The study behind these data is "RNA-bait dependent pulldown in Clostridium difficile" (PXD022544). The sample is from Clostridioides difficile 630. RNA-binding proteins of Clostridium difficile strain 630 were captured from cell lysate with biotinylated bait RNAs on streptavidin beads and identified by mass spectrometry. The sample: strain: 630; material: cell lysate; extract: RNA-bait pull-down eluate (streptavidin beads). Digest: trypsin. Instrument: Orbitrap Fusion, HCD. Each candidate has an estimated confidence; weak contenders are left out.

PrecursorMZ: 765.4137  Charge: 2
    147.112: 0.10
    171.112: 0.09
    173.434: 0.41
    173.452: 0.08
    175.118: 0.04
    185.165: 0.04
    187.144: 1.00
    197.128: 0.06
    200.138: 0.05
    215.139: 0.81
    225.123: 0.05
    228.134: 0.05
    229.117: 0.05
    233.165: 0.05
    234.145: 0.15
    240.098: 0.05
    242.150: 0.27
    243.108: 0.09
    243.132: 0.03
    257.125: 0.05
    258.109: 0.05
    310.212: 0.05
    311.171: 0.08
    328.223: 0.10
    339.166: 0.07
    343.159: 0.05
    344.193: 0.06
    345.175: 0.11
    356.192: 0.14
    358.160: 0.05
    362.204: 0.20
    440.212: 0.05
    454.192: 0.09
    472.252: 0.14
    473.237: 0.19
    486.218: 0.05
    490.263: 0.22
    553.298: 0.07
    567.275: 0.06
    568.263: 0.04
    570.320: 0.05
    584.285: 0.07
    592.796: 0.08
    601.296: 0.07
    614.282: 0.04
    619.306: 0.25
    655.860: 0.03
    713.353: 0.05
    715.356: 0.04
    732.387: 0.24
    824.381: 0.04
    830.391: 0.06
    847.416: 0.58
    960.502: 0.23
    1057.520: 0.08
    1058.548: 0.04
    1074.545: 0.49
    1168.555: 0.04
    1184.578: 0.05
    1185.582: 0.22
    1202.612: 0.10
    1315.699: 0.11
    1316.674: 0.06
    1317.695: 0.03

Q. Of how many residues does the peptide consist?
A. A total of 13 residues.

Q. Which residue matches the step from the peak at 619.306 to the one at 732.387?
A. The separation is 113.081, consistent with leucine or isoleucine (L/I) at residue mass 113.084.

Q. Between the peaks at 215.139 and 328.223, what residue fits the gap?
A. It works out to 113.084, which fits leucine or isoleucine (L/I) (residue mass 113.084).

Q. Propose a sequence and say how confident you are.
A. TLLQNIDLEQQSK - secure

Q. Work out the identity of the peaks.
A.
y1	147.11
y2	234.15
y3	362.20
y4	490.26
y5	619.31
y6	732.39
y7	847.42
y8	960.50
y9	1074.55
y10	1202.61
y11	1315.70
b2	215.14
b3	328.22
b5	570.32
y3-H2O	344.19
y3-NH3	345.18
y4-H2O	472.25
y4-NH3	473.24
y5-H2O	601.30
y6-NH3	715.36
y7-NH3	830.39
y9-NH3	1057.52
y10-NH3	1185.58
y10-H2O(2+)	592.80
b2-H2O	197.13
b3-H2O	310.21
b5-NH3	553.30
a2	187.14
internal-NI-CO	200.14
internal-LE-H2O	225.12
internal-NI	228.13
internal-ID	229.12
internal-EQ-H2O	240.10
internal-LQ	242.15
internal-QN	243.11
internal-LE	243.13
internal-QQ	257.13
internal-EQ	258.11
internal-NID	343.16
internal-LQN	356.19
internal-DLE	358.16
internal-DLEQ	486.22

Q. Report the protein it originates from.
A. DNA-directed RNA polymerase subunit beta' (rpoC, Q18CF3), residues 177 to 189.

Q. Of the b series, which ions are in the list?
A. b2, b3 and b5.

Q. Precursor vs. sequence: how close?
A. From the calculated m/z, 765.4121, an error of +2.1 ppm follows.